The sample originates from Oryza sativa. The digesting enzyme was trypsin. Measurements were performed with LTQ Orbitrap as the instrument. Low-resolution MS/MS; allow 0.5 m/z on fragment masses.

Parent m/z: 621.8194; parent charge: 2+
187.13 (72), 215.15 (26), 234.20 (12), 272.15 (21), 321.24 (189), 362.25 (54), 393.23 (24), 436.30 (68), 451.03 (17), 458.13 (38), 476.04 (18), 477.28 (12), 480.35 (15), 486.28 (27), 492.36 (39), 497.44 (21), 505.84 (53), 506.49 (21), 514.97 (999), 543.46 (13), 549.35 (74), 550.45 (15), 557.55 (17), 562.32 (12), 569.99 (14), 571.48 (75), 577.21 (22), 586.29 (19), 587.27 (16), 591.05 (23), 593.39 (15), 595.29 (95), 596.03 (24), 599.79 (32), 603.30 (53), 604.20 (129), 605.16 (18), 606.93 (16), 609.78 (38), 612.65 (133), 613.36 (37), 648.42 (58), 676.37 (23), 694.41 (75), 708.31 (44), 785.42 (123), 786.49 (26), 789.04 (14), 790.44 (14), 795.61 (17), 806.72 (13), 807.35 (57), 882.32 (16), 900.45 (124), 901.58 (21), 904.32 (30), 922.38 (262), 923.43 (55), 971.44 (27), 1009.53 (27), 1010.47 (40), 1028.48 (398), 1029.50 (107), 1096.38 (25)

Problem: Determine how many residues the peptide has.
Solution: It contains 12 residues.

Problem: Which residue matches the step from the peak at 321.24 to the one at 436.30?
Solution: Here the gap is 115.06, a match for aspartate (D) with its residue mass of 115.03.

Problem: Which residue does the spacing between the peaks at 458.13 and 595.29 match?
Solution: Gap of 137.16 observed, consistent with residue mass 137.06 for histidine (H).

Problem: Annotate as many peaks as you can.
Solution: 187.13 a2, 215.15 b2, 272.15 b3, 321.24 y3, 393.23 y7²⁺, 436.30 y4, 458.13 b5, 486.28 y9²⁺, 514.97 y10²⁺, 549.35 y5, 550.45 y5 isotope, 571.48 y11²⁺, 577.21 b6-H2O, 595.29 b6, 612.65 prec-H2O²⁺, 648.42 y6, 676.37 b7-H2O, 694.41 b7, 785.42 y7, 786.49 y7 isotope, 807.35 b8, 900.45 y8, 901.58 y8 isotope, 904.32 b9-H2O, 922.38 b9, 923.43 b9 isotope, 971.44 y9, 1009.53 b10, 1010.47 y10-H2O, 1028.48 y10, 1029.50 y10 isotope, 1096.38 b11

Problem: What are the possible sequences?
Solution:
* TIGADHVIDSSK | 0.99

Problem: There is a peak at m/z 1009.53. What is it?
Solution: What appears at m/z 1009.53 is b10, namely the first 10 residues (TIGADHVIDS), charge 1+.